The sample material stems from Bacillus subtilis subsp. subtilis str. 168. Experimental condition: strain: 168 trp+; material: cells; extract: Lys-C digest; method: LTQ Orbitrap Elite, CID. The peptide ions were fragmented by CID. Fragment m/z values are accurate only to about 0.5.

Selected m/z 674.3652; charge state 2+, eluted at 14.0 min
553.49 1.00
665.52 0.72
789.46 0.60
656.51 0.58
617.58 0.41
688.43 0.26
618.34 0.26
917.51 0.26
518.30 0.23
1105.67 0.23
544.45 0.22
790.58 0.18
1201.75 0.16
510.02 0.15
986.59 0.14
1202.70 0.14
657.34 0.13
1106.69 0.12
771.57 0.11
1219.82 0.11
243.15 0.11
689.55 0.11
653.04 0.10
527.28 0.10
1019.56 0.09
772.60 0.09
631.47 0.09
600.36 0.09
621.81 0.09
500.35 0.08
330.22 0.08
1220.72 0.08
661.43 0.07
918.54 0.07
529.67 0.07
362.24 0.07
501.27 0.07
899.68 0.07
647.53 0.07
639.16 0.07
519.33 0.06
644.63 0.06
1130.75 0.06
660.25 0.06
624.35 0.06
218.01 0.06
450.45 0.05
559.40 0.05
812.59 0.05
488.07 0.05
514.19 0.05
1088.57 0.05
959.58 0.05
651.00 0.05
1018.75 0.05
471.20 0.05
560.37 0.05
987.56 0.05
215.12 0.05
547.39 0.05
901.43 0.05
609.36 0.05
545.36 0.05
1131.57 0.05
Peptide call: LESTQTAVRGSAK
Chance of being right: 0.99
Could also be: none in contention
Chemical formula: C55H98N18O21; Monoisotopic mass: 1346.7154 Da; Precursor mass error: +0.3 ppm; Measured neutral mass: 1346.716 Da; Residues the ladder does not order: L1-E2, G10-S11
Ion assignments:
553.49 1.00 y11^2+
665.52 0.72 p-H2O^2+
789.46 0.60 y8
656.51 0.58 ?
617.58 0.41 y6
688.43 0.26 y7
618.34 0.26 ?
917.51 0.26 y9
518.30 0.23 y5
1105.67 0.23 y11
544.45 0.22 y11-H2O^2+
790.58 0.18 y8 isotope
1201.75 0.16 b12
510.02 0.15 y10^2+
986.59 0.14 b9
1202.70 0.14 b12 isotope
657.34 0.13 ?
1106.69 0.12 y11 isotope
771.57 0.11 ?
1219.82 0.11 ?
243.15 0.11 b2
689.55 0.11 y7 isotope
653.04 0.10 ?
527.28 0.10 ?
1019.56 0.09 ?
772.60 0.09 ?
631.47 0.09 ?
600.36 0.09 y6-NH3
621.81 0.09 ?
500.35 0.08 y5-H2O
330.22 0.08 b3
1220.72 0.08 ?
661.43 0.07 ?
918.54 0.07 y9 isotope
529.67 0.07 ?
362.24 0.07 y4
501.27 0.07 ?
899.68 0.07 ?
647.53 0.07 ?
639.16 0.07 ?
519.33 0.06 y5 isotope
644.63 0.06 ?
1130.75 0.06 b11
660.25 0.06 b6
624.35 0.06 ?
218.01 0.06 ?
450.45 0.05 ?
559.40 0.05 b5
812.59 0.05 ?
488.07 0.05 ?
514.19 0.05 ?
1088.57 0.05 y11-NH3
959.58 0.05 ?
651.00 0.05 ?
1018.75 0.05 ?
471.20 0.05 ?
560.37 0.05 ?
987.56 0.05 b9 isotope
215.12 0.05 a2
547.39 0.05 ?
901.43 0.05 ?
609.36 0.05 ?
545.36 0.05 ?
1131.57 0.05 b11 isotope